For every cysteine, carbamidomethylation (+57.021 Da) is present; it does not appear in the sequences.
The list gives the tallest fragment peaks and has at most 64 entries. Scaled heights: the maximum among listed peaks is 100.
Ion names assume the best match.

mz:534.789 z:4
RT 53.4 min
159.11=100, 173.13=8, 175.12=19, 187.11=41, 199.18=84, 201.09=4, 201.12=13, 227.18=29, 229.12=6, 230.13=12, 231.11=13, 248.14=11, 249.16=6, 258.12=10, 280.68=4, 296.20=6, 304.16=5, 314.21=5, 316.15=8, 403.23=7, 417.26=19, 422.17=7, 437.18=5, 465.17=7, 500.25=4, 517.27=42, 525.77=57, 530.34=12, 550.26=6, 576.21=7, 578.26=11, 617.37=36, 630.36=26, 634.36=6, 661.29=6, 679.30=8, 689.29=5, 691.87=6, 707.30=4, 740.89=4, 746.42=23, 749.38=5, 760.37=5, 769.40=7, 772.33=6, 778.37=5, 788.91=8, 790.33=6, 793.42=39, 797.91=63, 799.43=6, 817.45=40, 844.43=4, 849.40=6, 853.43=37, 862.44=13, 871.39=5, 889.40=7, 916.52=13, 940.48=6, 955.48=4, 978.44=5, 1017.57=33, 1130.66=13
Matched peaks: 175.12 y1 | 417.26 y2 | 530.34 y3 | 617.37 y4 | 746.42 y5 | 817.45 y6 | 916.52 y7 | 1017.57 y8 | 1130.66 y9 | 634.36 y10++ | 691.87 y11++ | 749.38 y12++ | 797.91 y13++ | 862.44 y14++ | 955.48 y16++ | 227.18 b2 | 314.21 b3 | 788.91 y13-H2O++ | 853.43 y14-H2O++ | 296.20 b3-H2O | 199.18 a2 | 159.11 SV-CO internal | 173.13 LS-CO internal | 187.11 SV internal | 201.09 AE internal | 201.12 LS internal | 229.12 VE internal | 316.15 SVE internal | 465.17 PDDH internal | 578.26 PDDHL internal | 679.30 PDDHLT internal
Best candidate: LLSVEPDDHLTVAESLK(+114.04)R - 99%
Modifications: a diglycine remnant of ubiquitin on K17 | Molecular formula: C92H154N26O32 | Theoretical neutral mass: 2135.1222 Da | Matched intensity: 66% | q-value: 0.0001 | From protein: RCC1 and BTB domain-containing protein 2 (Rcbtb2, Q99LJ7) | Position in protein: 369-386 | Protein's organism: Mus musculus | Observed mass: 2135.127 Da | Order not shown by the fragments: none

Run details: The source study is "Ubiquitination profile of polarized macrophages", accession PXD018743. The sample comes from Mus musculus. Sample details: material: macrophages; treatment: lipopolysaccharide; extract: K-ε-GG ubiquitin remnant peptide enrichment. The digest was prepared with trypsin. Fragmentation was carried out by HCD, with Q Exactive as the instrument.